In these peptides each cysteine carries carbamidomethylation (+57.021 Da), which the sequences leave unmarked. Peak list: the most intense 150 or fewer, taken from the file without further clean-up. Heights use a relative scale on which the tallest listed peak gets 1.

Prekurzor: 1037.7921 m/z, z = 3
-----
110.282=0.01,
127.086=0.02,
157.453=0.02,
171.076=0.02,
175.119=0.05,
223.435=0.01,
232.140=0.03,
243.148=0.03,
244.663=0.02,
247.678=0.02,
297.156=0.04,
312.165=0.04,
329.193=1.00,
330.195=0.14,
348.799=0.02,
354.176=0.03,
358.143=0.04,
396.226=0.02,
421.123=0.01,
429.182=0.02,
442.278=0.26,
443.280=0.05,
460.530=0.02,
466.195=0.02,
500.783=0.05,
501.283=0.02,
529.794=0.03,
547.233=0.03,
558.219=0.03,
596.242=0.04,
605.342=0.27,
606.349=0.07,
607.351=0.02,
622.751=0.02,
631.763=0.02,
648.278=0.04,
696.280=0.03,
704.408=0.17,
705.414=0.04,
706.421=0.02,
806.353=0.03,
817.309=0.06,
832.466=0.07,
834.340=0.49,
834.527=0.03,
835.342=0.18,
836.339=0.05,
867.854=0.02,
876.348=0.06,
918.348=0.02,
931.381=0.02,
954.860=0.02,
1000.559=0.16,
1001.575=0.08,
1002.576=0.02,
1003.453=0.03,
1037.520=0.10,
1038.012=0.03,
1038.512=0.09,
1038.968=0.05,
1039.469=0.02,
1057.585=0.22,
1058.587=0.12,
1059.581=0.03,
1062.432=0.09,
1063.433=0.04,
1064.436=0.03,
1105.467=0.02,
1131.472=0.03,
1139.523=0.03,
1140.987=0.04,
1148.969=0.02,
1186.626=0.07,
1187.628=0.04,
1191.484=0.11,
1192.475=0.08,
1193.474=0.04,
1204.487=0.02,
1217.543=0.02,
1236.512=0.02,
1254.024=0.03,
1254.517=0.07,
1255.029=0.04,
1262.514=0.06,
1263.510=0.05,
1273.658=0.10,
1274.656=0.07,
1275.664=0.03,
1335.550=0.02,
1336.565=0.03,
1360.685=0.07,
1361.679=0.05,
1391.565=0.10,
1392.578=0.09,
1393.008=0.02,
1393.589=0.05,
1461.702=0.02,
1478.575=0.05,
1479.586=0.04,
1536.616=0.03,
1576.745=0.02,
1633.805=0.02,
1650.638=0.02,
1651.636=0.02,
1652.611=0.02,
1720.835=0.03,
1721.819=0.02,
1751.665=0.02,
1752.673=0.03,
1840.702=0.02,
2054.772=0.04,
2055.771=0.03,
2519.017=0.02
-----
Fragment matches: 175.119 = y1, 232.140 = y2, 329.193 = y3, 442.278 = y4, 605.342 = y5, 704.408 = y6, 832.466 = y7, 1000.559 = y9, 500.783 = y9++, 1057.585 = y10, 1186.626 = y11, 1273.658 = y12, 1360.685 = y13, 1576.745 = y15, 1633.805 = y16, 1720.835 = y17, 1139.523 = y22++, 547.233 = b4, 648.278 = b5, 834.340 = b7, 931.381 = b8, 466.195 = b8++, 1062.432 = b9, 1191.484 = b10, 596.242 = b10++, 1262.514 = b11, 631.763 = b11++, 1391.565 = b12, 696.280 = b12++, 1478.575 = b13, 1650.638 = b15, 1751.665 = b16, 876.348 = b16++, 2054.772 = b19, 1204.487 = b23++, 1254.024 = b24++, 1335.550 = b25++, 312.165 = y3-NH3, 817.309 = b7-NH3, 622.751 = b11-H2O++, 954.860 = b18-NH3++, 1131.472 = b22-H2O++, 297.156 = internal-PAQ, 354.176 = internal-GPAQ, 358.143 = internal-EPM, 396.226 = internal-PAQV, 429.182 = internal-PMEA, 558.219 = internal-PMEAE, 330.195 = y3 isotope, 443.280 = y4 isotope, 501.283 = y9++ isotope, 606.349 = y5 isotope, 607.351 = y5 2nd isotope, 705.414 = y6 isotope, 706.421 = y6 2nd isotope, 835.342 = b7 isotope, 836.339 = b7 2nd isotope, 1058.587 = y10 isotope, 1059.581 = y10 2nd isotope, 1063.433 = b9 isotope, 1064.436 = b9 2nd isotope, 1187.628 = y11 isotope, 1254.517 = b24++ isotope, 1255.029 = b24++ 2nd isotope, 1263.510 = b11 isotope, 1274.656 = y12 isotope, 1275.664 = y12 2nd isotope, 1361.679 = y13 isotope, 1392.578 = b12 isotope, 1393.589 = b12 2nd isotope, 1479.586 = b13 isotope, 1651.636 = b15 isotope, 1752.673 = b16 isotope, 2055.771 = b19 isotope
Sequences that fit:
1. RTCETGEPMEAESGDTSSEGPAQVYLPGR 99%
Modifications: only the fixed ones | Mass error: -0.4 ppm | Matched intensity: 83% | Bond coverage: 23 of 28

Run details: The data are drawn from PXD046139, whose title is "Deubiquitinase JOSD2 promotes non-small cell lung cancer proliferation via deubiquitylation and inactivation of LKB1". Sample origin: Homo sapiens. Recorded for this sample: material: cell lysate affinity pull-down. Digestion of the proteins employed trypsin. The measurements used Q Exactive Plus as the mass spectrometer and HCD for fragmentation.